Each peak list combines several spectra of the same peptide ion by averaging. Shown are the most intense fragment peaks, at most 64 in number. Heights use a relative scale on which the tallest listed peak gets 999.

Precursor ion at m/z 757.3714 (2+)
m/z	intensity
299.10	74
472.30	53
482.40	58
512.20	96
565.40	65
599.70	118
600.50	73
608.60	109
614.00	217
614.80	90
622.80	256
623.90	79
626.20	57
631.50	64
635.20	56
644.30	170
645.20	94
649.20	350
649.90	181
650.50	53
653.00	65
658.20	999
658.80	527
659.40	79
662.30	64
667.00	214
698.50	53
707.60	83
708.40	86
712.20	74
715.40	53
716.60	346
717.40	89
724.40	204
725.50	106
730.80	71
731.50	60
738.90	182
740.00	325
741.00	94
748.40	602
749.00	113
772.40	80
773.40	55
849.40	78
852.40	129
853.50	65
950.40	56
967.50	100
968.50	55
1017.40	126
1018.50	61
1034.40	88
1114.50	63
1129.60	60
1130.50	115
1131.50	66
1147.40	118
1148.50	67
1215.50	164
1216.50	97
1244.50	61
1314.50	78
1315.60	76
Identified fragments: 658.20 y11^2, 748.40 prec-H2O^2, 667.00 b12^2, 724.40 y6, 644.30 b6-H2O, 1215.50 y10, 852.40 y7, 1017.40 b9-NH3, 1147.40 b10, 1130.50 b10-NH3, 608.60 y10^2, 725.50 y6 isotope, 967.50 y8, 1216.50 y10 isotope, 1034.40 b9, 772.40 b7-H2O, 299.10 b3, 1148.50 b10 isotope, 1131.50 b10-NH3 isotope, 853.50 y7 isotope, 662.30 b6, 1114.50 y9, 1244.50 b11-NH3, 1018.50 b9-NH3 isotope, 1129.60 b10-H2O, 950.40 y8-NH3, 968.50 y8 isotope
Ranking:
- QAVTM(ox)DKPFLNAY, probability 99%
PTMs: oxidation on M5 | Chemical formula: C68H104N16O21S | Monoisotopic mass: 1512.7283 Da | Bonds covered: 9 of 12 | Protein match: Malate synthase A (aceB, P08997) | Taxon: Escherichia coli

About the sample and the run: Sample organism: Escherichia coli. Fragmentation = CID. Fragment tolerance: 0.5 m/z.